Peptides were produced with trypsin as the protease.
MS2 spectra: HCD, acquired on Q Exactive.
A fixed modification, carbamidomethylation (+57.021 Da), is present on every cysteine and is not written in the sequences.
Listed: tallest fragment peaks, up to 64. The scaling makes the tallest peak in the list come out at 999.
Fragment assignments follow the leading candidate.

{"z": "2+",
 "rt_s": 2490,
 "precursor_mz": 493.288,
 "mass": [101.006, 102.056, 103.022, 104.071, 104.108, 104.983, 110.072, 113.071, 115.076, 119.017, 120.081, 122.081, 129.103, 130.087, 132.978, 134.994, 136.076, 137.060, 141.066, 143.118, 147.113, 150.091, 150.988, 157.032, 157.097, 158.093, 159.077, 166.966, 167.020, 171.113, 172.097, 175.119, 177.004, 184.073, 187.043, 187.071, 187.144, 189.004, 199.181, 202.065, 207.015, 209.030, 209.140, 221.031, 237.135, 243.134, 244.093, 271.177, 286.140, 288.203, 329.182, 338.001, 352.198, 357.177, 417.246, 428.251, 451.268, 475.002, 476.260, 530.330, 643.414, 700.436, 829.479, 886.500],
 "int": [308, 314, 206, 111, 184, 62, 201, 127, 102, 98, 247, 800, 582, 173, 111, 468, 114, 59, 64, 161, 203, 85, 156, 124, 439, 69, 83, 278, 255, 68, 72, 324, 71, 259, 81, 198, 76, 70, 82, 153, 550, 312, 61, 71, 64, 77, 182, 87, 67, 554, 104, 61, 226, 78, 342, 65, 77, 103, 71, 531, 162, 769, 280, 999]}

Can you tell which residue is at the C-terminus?
The residue is arginine (R).

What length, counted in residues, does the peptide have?
Its length is 9 residues.

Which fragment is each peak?
886.500 y8; 700.436 y6; 129.103 a2; 288.203 y2; 530.330 y4; 157.097 b2; 417.246 y3; 175.119 y1; 102.056 E immonium; 829.479 y7; 244.093 internal-GEG; 643.414 y5; 271.177 y2-NH3; 357.177 internal-GEGL; 158.093 y1-NH3; 286.140 b3

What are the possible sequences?
VGEGLIELR
Confidence: high, 99%

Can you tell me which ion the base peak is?
The ion observed at m/z 886.500 is y8. It represents the last 8 residues (GEGLIELR), charge 1+.

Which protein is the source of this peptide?
Prohibitin (BOX15_Mlig007060g1, A0A267DEF5), residues 235 to 243; it is shared, with other genes numbering 1.